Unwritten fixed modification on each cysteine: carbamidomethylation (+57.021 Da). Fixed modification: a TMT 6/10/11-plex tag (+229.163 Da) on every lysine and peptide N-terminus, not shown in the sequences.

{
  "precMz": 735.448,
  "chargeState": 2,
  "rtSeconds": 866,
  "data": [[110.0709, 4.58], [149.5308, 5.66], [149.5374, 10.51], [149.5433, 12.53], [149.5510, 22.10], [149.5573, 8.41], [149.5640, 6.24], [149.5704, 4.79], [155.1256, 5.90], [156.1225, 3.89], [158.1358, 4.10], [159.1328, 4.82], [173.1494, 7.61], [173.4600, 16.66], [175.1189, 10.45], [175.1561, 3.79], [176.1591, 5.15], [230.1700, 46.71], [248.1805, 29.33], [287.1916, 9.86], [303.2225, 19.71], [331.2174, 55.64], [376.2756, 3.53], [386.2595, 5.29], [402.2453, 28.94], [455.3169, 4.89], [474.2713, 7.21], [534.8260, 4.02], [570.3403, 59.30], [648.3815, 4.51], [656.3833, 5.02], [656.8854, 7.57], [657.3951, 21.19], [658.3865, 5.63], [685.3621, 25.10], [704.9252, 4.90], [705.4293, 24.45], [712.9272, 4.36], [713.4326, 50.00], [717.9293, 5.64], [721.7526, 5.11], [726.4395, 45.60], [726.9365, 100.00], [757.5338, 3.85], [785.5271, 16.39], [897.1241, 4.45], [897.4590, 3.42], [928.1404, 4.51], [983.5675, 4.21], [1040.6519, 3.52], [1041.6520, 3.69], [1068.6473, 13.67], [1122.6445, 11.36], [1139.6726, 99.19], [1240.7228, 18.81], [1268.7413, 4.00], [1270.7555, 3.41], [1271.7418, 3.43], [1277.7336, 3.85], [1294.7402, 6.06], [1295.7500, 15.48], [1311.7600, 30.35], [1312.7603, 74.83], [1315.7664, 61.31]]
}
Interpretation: TPKPGELGGR
Est. probability: 0.90
Modifications: only the fixed ones
Monoisotopic mass: 1468.8768 Da
Matched intensity: 50%
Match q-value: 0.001
Protein match: Peptide-N(4)-(N-acetyl-beta-glucosaminyl)asparagine amidase (NGLY1, Q96IV0)
Measured neutral mass: 1468.881 Da
Annotation: 175.1189 y1; 230.1700 cleaved tag; 303.2225 a1; 331.2174 b1; 402.2453 y4; 455.3169 int(PK); 534.8260 b6^2+; 570.3403 y9^2+; 685.3621 y7; 726.4395 precursor-H2O^2+; 726.9365 precursor-NH3^2+; 757.5338 a3; 785.5271 b3; 1040.6519 a6; 1041.6520 a6 isotope; 1068.6473 b6; 1122.6445 y9-NH3; 1139.6726 y9

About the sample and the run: Sample origin: Homo sapiens. Experimental condition: material: sperm from semen; clinical group: normal. The digest was prepared with trypsin. Acquired on Orbitrap Fusion with HCD.